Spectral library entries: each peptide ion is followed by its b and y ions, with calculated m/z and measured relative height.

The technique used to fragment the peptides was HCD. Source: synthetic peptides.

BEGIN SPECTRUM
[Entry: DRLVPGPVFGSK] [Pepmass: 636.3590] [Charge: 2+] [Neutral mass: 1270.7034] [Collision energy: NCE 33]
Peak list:
147.113; 75.0 y1
234.145; 62.0 y2
272.135; 20.0 b2
291.166; 88.0 y3
319.685; 5.0 b6^2+
368.211; 35.0 b7^2+
385.219; 14.0 b3
394.719; 3.0 y8^2+
417.745; 12.0 b8^2+
438.235; 98.0 y4
484.288; 100.0 b4
491.279; 5.0 b9^2+
519.790; 7.0 b10^2+
537.303; 4.0 y5
578.846; 96.0 y11^2+
581.341; 4.0 b5
634.356; 15.0 y6
638.362; 79.0 b6
691.377; 8.0 y7
735.415; 3.0 b7
788.430; 72.0 y8
834.483; 68.0 b8
887.499; 7.0 y9
981.552; 21.0 b9
1000.583; 5.0 y10
1038.573; 22.0 b10
1125.605; 13.0 b11
END SPECTRUM

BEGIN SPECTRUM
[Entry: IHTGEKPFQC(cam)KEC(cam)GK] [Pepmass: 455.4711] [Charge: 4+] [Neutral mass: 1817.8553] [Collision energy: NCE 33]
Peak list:
147.113; 10.0 y1
204.134; 16.0 y2
251.150; 76.0 b2
311.155; 2.0 y5^2+
352.198; 9.0 b3
364.165; 30.0 y3
385.176; 35.0 y9^3+
391.170; 5.0 y6^2+
409.219; 4.0 b4
427.874; 2.0 y10^3+
455.199; 9.0 y7^2+
489.895; 10.0 y12^3+
493.208; 28.0 y4
523.578; 32.0 y13^3+
528.734; 36.0 y8^2+
538.262; 10.0 b5
558.257; 6.0 b14^3+
569.264; 32.0 y14^3+
577.260; 100.0 y9^2+
599.787; 2.0 b10^2+
621.302; 14.0 y5
641.308; 14.0 y10^2+
666.357; 3.0 b6
705.829; 3.0 y11^2+
734.340; 16.0 y12^2+
781.333; 28.0 y6
784.863; 8.0 y13^2+
909.392; 11.0 y7
1056.460; 8.0 y8
1153.513; 13.0 y9
END SPECTRUM

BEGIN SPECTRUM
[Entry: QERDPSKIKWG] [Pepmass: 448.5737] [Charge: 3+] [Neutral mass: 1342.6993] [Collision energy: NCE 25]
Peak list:
262.119; 4.0 y2
265.122; 1.0 b4^2+
316.200; 1.0 y5^2+
390.214; 3.0 y3
408.242; 100.0 y7^2+
477.754; 1.0 b8^2+
503.298; 5.0 y4
529.237; 60.0 b4
541.801; 2.0 b9^2+
543.806; 2.0 y9^2+
608.328; 2.0 y10^2+
631.393; 6.0 y5
713.321; 3.0 b6
718.425; 6.0 y6
815.477; 2.0 y7
END SPECTRUM

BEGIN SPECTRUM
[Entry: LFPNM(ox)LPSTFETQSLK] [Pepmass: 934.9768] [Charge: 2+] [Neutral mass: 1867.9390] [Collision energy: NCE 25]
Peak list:
261.160; 2.0 b2
576.335; 1.0 y5
619.291; 1.0 b5
705.378; 1.0 y6
732.375; 5.0 b6
804.901; 100.0 y14^2+
878.435; 4.0 y15^2+
1137.579; 24.0 y10
1250.663; 4.0 y11
1397.698; 2.0 y12
1608.794; 2.0 y14
END SPECTRUM

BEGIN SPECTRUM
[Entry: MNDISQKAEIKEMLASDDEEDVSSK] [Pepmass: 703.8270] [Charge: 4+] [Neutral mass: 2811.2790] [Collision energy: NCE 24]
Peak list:
147.113; 23.0 y1
234.145; 23.0 y2
246.091; 19.0 b2
321.177; 49.0 y3
361.118; 22.0 b3
420.245; 12.0 y4
454.696; 9.0 y8^2+
474.202; 14.0 b4
535.272; 73.0 y5
555.725; 19.0 y10^2+
568.288; 13.0 b15^3+
597.299; 11.0 b16^3+
635.641; 10.0 b17^3+
664.315; 100.0 y6
673.984; 13.0 b18^3+
780.369; 10.0 y21^3+
793.357; 41.0 y7
816.410; 47.0 b14^2+
818.063; 10.0 y22^3+
851.929; 29.0 b15^2+
856.406; 30.0 y23^3+
888.424; 16.0 b8
894.420; 42.0 y24^3+
895.445; 48.0 b16^2+
898.417; 9.0 y16^2+
908.384; 42.0 y8
952.958; 25.0 b17^2+
1010.472; 24.0 b18^2+
1023.411; 22.0 y9
1074.993; 17.0 b19^2+
1110.443; 33.0 y10
1130.551; 14.0 b10
1181.480; 10.0 y11
1197.028; 13.0 b21^2+
END SPECTRUM